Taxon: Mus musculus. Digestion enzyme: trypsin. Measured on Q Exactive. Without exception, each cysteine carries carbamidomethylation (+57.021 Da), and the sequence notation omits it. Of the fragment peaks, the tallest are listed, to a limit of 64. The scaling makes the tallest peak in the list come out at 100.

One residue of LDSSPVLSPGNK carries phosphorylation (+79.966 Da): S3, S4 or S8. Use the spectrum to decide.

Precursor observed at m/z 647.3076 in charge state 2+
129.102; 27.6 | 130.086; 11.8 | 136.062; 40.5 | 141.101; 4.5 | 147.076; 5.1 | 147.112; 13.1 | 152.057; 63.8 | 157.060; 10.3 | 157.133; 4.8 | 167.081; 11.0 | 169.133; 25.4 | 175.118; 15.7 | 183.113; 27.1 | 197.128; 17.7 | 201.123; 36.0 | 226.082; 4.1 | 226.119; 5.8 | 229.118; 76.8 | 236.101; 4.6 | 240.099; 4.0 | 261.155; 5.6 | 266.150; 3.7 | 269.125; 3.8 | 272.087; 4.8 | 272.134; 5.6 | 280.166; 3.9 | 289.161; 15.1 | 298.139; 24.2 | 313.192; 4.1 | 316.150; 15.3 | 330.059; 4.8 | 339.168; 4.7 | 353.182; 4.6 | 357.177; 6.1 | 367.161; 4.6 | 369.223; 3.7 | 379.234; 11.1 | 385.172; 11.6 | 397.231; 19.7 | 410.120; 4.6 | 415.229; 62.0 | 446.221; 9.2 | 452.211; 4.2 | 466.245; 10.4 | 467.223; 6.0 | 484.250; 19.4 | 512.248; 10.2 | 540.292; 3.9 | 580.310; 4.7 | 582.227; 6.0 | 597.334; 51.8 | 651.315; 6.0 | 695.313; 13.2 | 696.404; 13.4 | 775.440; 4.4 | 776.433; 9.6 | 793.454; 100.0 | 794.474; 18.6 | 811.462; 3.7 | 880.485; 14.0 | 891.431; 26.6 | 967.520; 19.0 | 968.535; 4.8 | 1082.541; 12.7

The ion evidence from y8++ at 446.221, y6 at 695.313 and y8 at 891.431 matches a modified S8 and not a modification on S4. b3 at 316.150, y6 at 695.313 and y8 at 891.431: consistent with S8, not with S3. The residue carrying it is S8: LDSSPVLS[Phospho]PGNK.

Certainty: secure, 99%
Matched peaks:
- y8-H3PO4, 793.454
- b2, 229.118
- y4, 415.229
- y6-H3PO4, 597.334
- a2, 201.123
- y1-H2O, 129.102
- y8, 891.431
- int(PV-CO), 169.133
- b3-H2O, 298.139
- y8-H3PO4++, 397.231
- y5-H3PO4, 484.250
- y10-H3PO4, 967.520
- int(PV), 197.128
- b3, 316.150
- y9-H3PO4, 880.485
- y7-H3PO4, 696.404
- y6, 695.313
- y1, 147.112
- y11-H3PO4, 1082.541
- y1-NH3, 130.086
- b4-H2O, 385.172
- y8++, 446.221
- y5, 582.227
- y2, 261.155
- int(PGN), 269.125